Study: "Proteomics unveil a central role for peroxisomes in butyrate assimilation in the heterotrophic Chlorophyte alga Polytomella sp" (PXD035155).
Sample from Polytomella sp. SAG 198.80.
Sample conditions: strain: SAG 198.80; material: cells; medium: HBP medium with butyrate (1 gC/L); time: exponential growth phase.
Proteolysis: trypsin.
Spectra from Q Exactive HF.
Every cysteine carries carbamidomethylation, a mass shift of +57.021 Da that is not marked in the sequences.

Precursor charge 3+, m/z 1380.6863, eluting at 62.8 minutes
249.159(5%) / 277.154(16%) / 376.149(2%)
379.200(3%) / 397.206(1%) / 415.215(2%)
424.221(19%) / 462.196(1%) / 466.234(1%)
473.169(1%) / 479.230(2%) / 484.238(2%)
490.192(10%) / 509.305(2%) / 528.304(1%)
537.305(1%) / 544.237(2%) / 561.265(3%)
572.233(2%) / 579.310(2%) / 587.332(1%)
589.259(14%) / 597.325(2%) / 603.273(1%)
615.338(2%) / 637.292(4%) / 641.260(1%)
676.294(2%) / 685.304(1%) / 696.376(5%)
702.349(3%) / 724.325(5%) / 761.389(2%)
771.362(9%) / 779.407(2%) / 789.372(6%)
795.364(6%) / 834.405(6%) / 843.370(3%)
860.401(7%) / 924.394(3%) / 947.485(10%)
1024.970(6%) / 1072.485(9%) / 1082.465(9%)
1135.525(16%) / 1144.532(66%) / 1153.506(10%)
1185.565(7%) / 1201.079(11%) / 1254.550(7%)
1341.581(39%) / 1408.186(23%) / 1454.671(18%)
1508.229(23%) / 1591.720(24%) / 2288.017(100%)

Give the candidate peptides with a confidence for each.
LYFLPDYNVSLAETIIPAAELSQHISTAGTEASGTSNMK (confident, 99%)

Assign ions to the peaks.
y4 479.230; y6 637.292; y7 724.325; y8 795.364; y9 924.394; y11 1082.465; y12 1153.506; y13 1254.550; y14 1341.581; y15 1454.671; y16 1591.720; y17^2 860.401; y20^2 1024.970; y23^2 1144.532; y24^2 1201.079; y28^2 1408.186; y30^2 1508.229; b2 277.154; b3 424.221; b4 537.305; y4-NH3 462.196; y23-H2O^2 1135.525; a2 249.159; a4 509.305; internal-PDY 376.149; internal-LAET 415.215; internal-LSQH 466.234; internal-PDYN 490.192; internal-PDYNV 589.259

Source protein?
Alpha-1,4 glucan phosphorylase (PPAR00522_LOCUS10682, A0A7S0V133, Polytomella parva), residues 689 to 727.